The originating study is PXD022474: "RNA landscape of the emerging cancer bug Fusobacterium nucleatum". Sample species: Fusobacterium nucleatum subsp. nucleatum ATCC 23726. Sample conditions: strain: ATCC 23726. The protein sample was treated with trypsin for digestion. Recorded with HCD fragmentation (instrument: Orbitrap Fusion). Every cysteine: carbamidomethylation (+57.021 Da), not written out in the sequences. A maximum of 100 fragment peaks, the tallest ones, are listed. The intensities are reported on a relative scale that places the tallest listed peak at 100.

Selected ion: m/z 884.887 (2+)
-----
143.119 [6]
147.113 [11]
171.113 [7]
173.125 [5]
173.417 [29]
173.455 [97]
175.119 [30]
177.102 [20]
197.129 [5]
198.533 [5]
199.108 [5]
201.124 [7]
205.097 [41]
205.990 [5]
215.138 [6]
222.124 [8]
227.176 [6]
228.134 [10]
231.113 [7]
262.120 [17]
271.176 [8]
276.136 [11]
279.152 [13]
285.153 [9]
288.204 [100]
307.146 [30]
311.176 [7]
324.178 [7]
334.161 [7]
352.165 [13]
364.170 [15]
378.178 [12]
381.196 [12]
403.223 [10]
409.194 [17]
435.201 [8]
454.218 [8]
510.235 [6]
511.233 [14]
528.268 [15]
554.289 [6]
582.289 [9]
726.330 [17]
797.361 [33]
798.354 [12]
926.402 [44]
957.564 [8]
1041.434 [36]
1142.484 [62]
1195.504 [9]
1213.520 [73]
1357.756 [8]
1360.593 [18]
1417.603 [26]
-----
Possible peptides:
1. FGFGFATDEACYDIR 0.99
PTMs: only the fixed ones
Formula: C80H109N19O25S
Calculated mass: 1767.7563 Da
Intensity explained: 60%
Backbone bonds with an ion: 12 of 14
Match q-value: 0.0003
Protein: N-acetyl sugar amidotransferase (HMPREF0397_1941, D5RFF6)
Measured neutral mass: 1767.759 Da
Assignments: y1 at 175.119 | a2 at 177.102 | b2 at 205.097 | internal GFG at 262.120 | y2-NH3 at 271.176 | internal GFA at 276.136 | y2 at 288.204 | b3-H2O at 334.161 | b3 at 352.165 | a4 at 381.196 | y3 at 403.223 | b4 at 409.194 | y5 at 726.330 | y6 at 797.361 | y7 at 926.402 | y8 at 1041.434 | y9 at 1142.484 | y10-H2O at 1195.504 | y10 at 1213.520 | y11 at 1360.593 | y12 at 1417.603